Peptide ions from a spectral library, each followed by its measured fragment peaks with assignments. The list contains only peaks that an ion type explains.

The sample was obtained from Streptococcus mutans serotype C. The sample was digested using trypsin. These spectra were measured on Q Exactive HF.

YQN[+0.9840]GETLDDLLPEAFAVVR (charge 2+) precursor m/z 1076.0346
1859.944: 17% = y17
1842.914: 3% = y17-NH3
1744.912: 5% = y16
1687.885: 4% = y15
1558.842: 14% = y14
1457.798: 16% = y13
1344.713: 31% = y12
1229.687: 19% = y11
1114.662: 18% = y10
1037.403: 2% = b9
1020.384: 1% = b9-NH3
1001.576: 26% = y9
985.998: 1% = y18-NH3²⁺
888.492: 100% = y8
871.464: 3% = y8-NH3
791.444: 3% = y7
676.253: 1% = b6-H2O
662.397: 10% = y6
615.314: 2% = PEAFAV internal
593.213: 1% = b5
591.357: 5% = y5
445.195: 2% = TLDD internal
444.291: 6% = y4
403.144: 4% = N[+0.9840]GET internal
373.256: 3% = y3
344.144: 1% = LDD internal
302.096: 4% = N[+0.9840]GE internal
298.140: 2% = PEA internal
292.129: 9% = b2
284.087: 3% = N[+0.9840]GE-H2O internal
275.104: 5% = b2-NH3
274.186: 4% = y2
175.119: 6% = y1
Probability correct: 0.99

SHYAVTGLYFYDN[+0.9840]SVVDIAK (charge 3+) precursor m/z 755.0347
1124.533: 16% = y10
992.474: 42% = b9
961.472: 71% = y9
846.445: 18% = y8
829.424: 100% = b8
731.443: 13% = y7
716.331: 54% = b7
698.323: 21% = b7-H2O
558.261: 22% = b5
545.329: 23% = y5
459.196: 36% = b4
446.260: 35% = y4
388.162: 21% = b3
331.230: 15% = y3
225.099: 17% = b2
Probability correct: 0.95